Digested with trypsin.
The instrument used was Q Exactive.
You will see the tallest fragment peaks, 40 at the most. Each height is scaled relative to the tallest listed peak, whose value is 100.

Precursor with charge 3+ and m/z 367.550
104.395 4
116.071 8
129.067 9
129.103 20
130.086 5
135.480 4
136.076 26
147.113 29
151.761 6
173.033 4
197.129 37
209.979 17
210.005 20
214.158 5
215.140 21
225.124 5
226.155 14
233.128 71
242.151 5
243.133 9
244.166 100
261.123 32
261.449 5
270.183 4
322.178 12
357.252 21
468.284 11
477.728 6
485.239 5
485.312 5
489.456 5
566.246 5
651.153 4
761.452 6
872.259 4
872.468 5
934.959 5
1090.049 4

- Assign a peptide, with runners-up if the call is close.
  ELPYLQLPK, high

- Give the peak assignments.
  y1 +K = 147.11, y2 +P = 244.17, y3 +L = 357.25, y4 +Q = 485.31, y6 +YL = 761.45, b2 +EL = 243.13, y1-H2O = 129.10, y1-NH3 = 130.09, y2-H2O = 226.16, y4-NH3 = 468.28, b2-H2O = 225.12, b3-H2O = 322.18, b4-H2O = 485.24, a2 = 215.14, internal PY-CO = 233.13, internal LQ = 242.15, internal PY = 261.12, immonium Y = 136.08